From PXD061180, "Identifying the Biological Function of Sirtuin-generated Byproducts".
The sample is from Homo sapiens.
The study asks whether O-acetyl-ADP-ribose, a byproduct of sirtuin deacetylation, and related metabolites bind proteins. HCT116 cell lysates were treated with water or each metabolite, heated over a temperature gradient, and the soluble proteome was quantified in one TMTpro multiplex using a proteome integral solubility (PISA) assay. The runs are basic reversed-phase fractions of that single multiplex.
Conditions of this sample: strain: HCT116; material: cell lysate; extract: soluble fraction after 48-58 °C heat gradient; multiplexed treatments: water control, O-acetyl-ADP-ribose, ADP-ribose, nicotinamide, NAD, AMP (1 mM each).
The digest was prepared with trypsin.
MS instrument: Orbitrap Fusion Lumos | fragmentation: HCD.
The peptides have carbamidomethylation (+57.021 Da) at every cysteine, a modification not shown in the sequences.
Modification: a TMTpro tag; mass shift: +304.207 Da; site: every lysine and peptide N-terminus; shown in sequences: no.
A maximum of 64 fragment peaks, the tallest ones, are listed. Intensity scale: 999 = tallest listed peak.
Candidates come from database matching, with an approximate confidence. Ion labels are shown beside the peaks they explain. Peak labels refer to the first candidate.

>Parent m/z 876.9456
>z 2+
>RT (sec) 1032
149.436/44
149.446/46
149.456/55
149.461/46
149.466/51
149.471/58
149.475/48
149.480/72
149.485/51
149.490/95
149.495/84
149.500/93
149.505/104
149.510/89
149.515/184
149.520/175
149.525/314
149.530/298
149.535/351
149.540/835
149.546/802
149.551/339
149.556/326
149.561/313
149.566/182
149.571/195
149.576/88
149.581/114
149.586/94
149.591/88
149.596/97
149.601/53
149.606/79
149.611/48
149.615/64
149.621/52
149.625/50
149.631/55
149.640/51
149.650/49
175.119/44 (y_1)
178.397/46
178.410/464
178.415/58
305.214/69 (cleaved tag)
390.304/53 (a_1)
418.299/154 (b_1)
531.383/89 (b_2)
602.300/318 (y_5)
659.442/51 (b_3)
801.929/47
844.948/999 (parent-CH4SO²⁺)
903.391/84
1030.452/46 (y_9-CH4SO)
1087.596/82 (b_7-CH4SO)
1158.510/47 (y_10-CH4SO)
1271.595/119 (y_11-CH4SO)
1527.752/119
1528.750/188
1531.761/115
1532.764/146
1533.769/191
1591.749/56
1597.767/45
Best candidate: LLQTM(ox)EDQGNQR
Certainty: toss-up
Observed mass: 1751.877 Da